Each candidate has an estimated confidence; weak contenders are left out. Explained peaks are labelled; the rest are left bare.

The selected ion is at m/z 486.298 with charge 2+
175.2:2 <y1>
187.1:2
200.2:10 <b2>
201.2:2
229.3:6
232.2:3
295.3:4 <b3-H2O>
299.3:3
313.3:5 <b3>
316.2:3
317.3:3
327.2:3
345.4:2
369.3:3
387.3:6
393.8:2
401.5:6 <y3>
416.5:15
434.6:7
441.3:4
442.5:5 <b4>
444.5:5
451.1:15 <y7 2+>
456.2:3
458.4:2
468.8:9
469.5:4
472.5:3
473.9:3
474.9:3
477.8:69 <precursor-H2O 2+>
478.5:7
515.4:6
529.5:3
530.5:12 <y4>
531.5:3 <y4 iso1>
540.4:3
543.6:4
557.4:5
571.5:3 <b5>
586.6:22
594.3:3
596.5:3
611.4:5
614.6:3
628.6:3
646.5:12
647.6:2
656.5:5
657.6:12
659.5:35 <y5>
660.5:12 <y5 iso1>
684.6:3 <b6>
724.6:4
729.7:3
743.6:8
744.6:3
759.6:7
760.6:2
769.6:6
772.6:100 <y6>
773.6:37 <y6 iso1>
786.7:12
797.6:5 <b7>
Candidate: AKLEELLR (prob. 99%)
Elemental formula: C43H78N12O13 | Matched intensity: 58% | Cleavages seen: 7 of 7 | Order taken from the database: none

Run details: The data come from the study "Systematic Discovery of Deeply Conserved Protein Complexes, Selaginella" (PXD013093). The sample comes from Selaginella moellendorffii. Experimental condition: run type: fraction series; material: green tissue; extract: native protein extract, size exclusion chromatography; fraction: SEC fraction 23. Proteins were subjected to digestion with trypsin. Which instrument? Orbitrap Fusion Lumos. The fragment scans are low resolution (about ±0.5 m/z).